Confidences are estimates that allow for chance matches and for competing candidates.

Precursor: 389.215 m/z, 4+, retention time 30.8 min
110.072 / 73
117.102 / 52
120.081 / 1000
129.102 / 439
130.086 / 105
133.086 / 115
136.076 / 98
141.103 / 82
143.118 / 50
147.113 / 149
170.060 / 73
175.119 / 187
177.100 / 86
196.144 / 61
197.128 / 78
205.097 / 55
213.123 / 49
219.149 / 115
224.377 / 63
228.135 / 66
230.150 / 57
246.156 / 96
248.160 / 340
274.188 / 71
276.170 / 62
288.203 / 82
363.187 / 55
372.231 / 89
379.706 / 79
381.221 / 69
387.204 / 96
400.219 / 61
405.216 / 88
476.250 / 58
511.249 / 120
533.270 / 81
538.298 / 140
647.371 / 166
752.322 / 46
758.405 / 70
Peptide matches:
* KFEAGFVQGVKDTK	almost certain
Mods: none
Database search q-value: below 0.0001
Taxon: Streptomyces peucetius
Residues whose order the peaks leave open: K1-F2, F6-Q8, G9-K11
Marked peaks: 147.11 y1, 248.16 y2, 363.19 y3, 647.37 y6, 276.17 b2, 405.22 b3, 476.25 b4, 533.27 b5, 129.10 y1-H2O, 130.09 y1-NH3, 230.15 y2-H2O, 758.41 y7-NH3, 379.71 y7-NH3^2+, 387.20 b3-H2O, 177.10 int. GF-CO, 205.10 int. GF, 228.14 int. VQ, 400.22 int. GVKD, 120.08 imm. F

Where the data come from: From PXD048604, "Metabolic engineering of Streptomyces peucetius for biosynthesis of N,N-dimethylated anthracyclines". Biological source: Streptomyces peucetius subsp. caesius. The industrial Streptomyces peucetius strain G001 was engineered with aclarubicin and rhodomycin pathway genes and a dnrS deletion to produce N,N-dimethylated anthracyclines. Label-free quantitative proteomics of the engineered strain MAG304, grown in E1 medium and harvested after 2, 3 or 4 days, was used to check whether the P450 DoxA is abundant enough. The protein sample was treated with trypsin for digestion. The fragmentation method was HCD, and the measurements were made on Q Exactive HF.